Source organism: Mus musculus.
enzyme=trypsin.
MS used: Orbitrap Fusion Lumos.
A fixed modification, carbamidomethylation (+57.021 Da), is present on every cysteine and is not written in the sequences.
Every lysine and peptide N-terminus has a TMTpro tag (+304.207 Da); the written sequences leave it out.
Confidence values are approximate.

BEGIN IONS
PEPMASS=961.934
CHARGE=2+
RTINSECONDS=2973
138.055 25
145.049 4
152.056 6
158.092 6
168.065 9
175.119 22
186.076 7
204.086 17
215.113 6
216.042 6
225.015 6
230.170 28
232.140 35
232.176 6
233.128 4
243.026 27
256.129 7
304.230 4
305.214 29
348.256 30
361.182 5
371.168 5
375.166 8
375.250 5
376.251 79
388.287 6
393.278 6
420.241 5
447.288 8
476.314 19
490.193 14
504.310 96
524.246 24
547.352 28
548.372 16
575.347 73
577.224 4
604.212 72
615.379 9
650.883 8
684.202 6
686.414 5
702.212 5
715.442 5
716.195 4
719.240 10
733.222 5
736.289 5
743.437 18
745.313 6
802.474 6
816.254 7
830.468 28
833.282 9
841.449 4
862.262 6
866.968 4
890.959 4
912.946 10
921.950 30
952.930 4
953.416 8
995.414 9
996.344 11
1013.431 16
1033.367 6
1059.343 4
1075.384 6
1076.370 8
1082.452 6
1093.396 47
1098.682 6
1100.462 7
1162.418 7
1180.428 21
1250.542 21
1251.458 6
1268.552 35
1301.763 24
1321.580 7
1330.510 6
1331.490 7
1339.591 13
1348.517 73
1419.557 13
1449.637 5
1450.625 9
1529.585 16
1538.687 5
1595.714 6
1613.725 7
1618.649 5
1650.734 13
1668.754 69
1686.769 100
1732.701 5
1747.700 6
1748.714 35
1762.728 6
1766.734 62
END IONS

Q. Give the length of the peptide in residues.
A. 14 residues.

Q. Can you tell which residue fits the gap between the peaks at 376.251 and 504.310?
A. The difference is 128.059, which corresponds to glutamine (Q), residue mass 128.059.

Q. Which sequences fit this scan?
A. AQAPASPYNDY(ph)EGR, almost certain, 99%

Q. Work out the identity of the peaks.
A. 175.119 y(1), 232.140 y(2), 361.182 y(3), 604.212 y(4), 719.240 y(5), 833.282 y(6), 996.344 y(7), 1093.396 y(8), 1180.428 y(9), 1251.458 y(10), 1348.517 y(11), 1419.557 y(12), 376.251 b(1), 504.310 b(2), 575.347 b(3), 743.437 b(5), 830.468 b(6), 158.092 y(1)-NH3, 215.113 y(2)-NH3, 702.212 y(5)-NH3, 816.254 y(6)-NH3, 1075.384 y(8)-H2O, 1076.370 y(8)-NH3, 1162.418 y(9)-H2O, 1330.510 y(11)-H2O, 1331.490 y(11)-NH3, 348.256 a(1), 476.314 a(2), 547.352 a(3), 715.442 a(5), 802.474 a(6), 912.946 precursor-H3PO4++, 952.930 precursor-H2O++, 953.416 precursor-NH3++, 256.129 internal PAS, 375.166 internal PYN, 490.193 internal PYND, 733.222 internal PYNDY(ph), 862.262 internal PYNDY(ph)E, 216.042 Y(ph) immonium, 305.214 tag ion

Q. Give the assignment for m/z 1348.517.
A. Peak at m/z 1348.517, assigned y(11): the last 11 residues (PASPYNDYEGR), charge 1+.

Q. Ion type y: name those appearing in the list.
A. y1, y2, y3, y4, y5, y6, y7, y8, y9, y10, y11 and y12.

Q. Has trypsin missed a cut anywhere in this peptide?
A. Zero.

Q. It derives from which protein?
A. Retinoic acid-induced protein 3 (Gprc5a, Q8BHL4), residues 339 to 352.